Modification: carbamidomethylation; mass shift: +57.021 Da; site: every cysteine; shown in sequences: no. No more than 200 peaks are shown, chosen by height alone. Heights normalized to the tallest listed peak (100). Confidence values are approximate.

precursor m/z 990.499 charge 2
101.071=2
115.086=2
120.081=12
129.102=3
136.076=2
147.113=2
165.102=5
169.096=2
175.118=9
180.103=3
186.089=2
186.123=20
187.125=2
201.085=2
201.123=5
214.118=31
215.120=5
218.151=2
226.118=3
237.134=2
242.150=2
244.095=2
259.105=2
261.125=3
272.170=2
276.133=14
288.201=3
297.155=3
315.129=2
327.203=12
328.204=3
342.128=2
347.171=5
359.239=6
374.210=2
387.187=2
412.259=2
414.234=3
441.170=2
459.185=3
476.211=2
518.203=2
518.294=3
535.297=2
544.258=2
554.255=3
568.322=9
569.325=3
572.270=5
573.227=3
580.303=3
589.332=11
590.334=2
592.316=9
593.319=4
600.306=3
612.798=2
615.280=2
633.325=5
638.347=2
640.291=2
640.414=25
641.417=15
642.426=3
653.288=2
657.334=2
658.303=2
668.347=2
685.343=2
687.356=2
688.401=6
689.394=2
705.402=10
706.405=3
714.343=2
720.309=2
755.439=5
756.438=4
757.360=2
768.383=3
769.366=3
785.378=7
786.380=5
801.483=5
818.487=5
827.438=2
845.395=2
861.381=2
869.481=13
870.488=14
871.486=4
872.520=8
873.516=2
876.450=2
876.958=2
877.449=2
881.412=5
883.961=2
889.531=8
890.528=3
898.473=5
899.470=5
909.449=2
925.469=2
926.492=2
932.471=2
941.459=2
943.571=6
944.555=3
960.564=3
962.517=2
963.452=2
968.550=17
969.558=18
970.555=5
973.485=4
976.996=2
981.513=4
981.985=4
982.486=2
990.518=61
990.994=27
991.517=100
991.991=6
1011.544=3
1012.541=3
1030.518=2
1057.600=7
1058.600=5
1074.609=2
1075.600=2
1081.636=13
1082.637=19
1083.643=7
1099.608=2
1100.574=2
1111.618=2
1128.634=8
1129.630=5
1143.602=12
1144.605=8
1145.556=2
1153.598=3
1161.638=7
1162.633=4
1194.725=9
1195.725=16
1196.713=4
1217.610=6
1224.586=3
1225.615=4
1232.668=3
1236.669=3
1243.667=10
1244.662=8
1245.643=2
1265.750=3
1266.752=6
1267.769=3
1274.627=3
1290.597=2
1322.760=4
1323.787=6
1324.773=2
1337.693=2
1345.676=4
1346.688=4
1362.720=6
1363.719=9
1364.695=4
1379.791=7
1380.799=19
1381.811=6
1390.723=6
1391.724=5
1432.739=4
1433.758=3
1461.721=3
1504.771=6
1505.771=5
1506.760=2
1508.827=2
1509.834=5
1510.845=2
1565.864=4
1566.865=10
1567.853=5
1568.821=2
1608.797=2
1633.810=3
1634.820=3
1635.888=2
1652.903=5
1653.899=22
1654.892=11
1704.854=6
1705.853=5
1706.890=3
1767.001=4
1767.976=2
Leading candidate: FQAENFDANAALVATLER
Certainty: 0.99
PTMs: none
Calculated mass: 1978.9749 Da
Explained intensity: 16%
Backbone bonds with an ion: 14 of 17
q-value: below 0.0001
Marked peaks: imm. Q (101.07), imm. F (120.08), y1 (175.12), b2-NH3 (259.11), b2 (276.13), b3 (347.17), b4-NH3 (459.19), b4 (476.21), y4 (518.29), b5-NH3 (573.23), y5 (589.33), y5 13C (590.33), y13-NH3^2 (687.36), y6 (688.40), b6-NH3 (720.31), y7 (801.48), y8 (872.52), y8 13C (873.52), y9 (943.57), prec-NH3^2 (981.99), prec-NH3^2 13C (982.49), y10 (1057.60), y10 13C (1058.60), y11-NH3 (1111.62), y11 (1128.63), y11 13C (1129.63), y12 (1243.67), y12 13C (1244.66), y13 (1390.72), y13 13C (1391.72), y14 (1504.77), y14 13C (1505.77), y15 (1633.81), y15 13C (1634.82), y16 (1704.85), y16 13C (1705.85)
Apparently also in the isolation window: NVISGEGGALLVNDPALALR [z=2] - b2 (214.12), y2 (288.20), b3 (327.20), y3 (359.24), b4 (414.23), y6 (640.41), b8 (714.34), y7 (755.44), b9 (785.38), y8 (869.48), y9 (968.55), b11 (1011.54), y10 (1081.64), y11 (1194.73), y12 (1265.75), y14 (1379.79), y16 (1565.86), y17 (1652.90)

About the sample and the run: Proteins were cut into peptides with trypsin. MS/MS on Orbitrap Exploris 480, fragmentation by HCD.